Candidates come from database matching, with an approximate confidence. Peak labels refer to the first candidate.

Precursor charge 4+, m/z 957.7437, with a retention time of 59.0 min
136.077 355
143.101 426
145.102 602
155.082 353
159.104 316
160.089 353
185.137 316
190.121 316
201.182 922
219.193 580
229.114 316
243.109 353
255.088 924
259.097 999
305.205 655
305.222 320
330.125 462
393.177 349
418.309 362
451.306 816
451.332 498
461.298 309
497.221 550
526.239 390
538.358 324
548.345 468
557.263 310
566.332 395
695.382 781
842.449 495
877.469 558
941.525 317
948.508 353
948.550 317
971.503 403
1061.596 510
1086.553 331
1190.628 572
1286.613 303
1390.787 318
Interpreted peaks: 451.306 -> y1 +K[+304.2054] | 566.332 -> y2 +D | 695.382 -> y3 +E | 842.449 -> y4 +F | 971.503 -> y5 +E | 1286.613 -> y8 +EAD | 877.469 -> b5 | 948.508 -> b6 +A | 1061.596 -> b7 +I | 1190.628 -> b8 +E | 548.345 -> y2-H2O
Suggested sequence: TK[+304.2054]IDDAIEQAIQWLDANQLAEADEFEDK[+304.2054] 60%; or something unlisted 40%

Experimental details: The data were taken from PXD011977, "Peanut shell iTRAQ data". The material is from Arachis hypogaea. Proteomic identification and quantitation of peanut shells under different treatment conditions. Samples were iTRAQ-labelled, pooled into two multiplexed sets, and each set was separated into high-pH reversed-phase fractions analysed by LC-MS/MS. Experimental condition: run type: fraction series; material: shell; extract: high-pH reversed-phase peptide fraction; itraq channels: mixed treatment conditions. Protease: trypsin. Which instrument? TripleTOF 5600.